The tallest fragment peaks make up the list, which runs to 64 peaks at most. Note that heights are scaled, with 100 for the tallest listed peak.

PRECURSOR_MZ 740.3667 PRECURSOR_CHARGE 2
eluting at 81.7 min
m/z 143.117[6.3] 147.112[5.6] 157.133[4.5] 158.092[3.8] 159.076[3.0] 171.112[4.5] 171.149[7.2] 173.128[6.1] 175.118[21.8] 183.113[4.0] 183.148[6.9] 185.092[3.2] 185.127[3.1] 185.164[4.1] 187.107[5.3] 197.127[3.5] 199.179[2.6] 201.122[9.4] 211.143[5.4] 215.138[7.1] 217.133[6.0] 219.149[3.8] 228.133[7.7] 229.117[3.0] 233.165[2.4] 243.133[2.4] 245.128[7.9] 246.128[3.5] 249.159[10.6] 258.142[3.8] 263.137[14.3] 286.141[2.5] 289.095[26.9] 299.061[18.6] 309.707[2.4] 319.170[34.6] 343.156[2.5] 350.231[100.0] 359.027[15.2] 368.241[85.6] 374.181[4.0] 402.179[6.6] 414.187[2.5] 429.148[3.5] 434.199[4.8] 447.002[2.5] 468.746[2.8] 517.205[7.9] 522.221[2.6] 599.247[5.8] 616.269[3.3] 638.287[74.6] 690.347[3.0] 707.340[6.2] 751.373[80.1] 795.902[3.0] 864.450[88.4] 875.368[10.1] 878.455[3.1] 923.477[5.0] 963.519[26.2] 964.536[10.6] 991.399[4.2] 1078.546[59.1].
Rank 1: ACNLDVILGFDGSR (firm)
Modifications: none; Calculated mass: 1478.7188 Da; Precursor error: +0.1 ppm; Bond coverage: 9 of 13; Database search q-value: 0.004; From protein: Collagen alpha-3(VI) chain (COL6A3, P12111); Residues: 1834-1847; Taxon: Homo sapiens; Observed mass: 1478.719 Da; Residues the ladder does not order: A1-N3, G9-F10, G12-S13
Annotation:
mz,ion
143.117,internal-LG-CO
158.092,y1-NH3
171.112,internal-LG
175.118,y1
201.122,internal-LD-CO
228.133,internal-NL
229.117,internal-LD
289.095,b3
319.170,y3
374.181,a4
402.179,b4
434.199,y4
517.205,b5
599.247,b6-NH3
616.269,b6
638.287,y6
751.373,y7
864.450,y8
963.519,y9
1078.546,y10

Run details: The sample was prepared from Homo sapiens. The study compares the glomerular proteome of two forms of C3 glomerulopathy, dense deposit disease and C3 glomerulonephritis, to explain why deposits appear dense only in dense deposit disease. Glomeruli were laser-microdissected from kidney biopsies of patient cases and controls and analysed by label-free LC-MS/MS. Recorded for this sample: material: laser-microdissected glomeruli (FFPE kidney biopsy); clinical group: dense deposit disease. Enzyme: trypsin.